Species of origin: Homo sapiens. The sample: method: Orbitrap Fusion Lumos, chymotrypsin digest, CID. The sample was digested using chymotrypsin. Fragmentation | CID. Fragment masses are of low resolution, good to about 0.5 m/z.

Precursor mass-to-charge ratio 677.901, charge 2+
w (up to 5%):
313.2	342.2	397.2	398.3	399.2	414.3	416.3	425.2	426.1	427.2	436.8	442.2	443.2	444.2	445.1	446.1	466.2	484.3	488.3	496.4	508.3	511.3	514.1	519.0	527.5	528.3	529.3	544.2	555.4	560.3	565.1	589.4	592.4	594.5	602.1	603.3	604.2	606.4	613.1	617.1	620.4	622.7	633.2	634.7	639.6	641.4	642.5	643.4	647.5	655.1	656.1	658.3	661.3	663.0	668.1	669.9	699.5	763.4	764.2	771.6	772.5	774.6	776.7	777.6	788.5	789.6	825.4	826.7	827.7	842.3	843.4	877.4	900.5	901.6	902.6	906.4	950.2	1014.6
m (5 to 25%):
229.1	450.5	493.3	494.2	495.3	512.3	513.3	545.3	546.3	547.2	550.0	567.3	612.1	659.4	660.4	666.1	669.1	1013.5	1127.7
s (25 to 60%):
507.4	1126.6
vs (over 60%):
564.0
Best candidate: GRQPQPVHLLPL
ID confidence: almost certain
Also possible: n/a
PTMs: none; Elemental formula: C62H103N19O15; Bond coverage: 4 of 11; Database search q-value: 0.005; Protein: Phosphatidylcholine-sterol acyltransferase (LCAT, P04180); Protein positions: 385-396; Species: Homo sapiens; Measured neutral mass: 1353.787 Da; Order not fixed by the main ion series: G1-Q5, P6-V7, P11-L12
Assignments:
229.1  y2
592.4  y5
788.5  y7
567.3  b5
763.4  b7
900.5  b8
1126.6  b10
564.0  b10²⁺
507.4  y9²⁺ or b9²⁺
669.1  prec-H2O²⁺
764.2  b7 13C
789.6  y7 13C
901.6  b8 13C
1127.7  b10 13C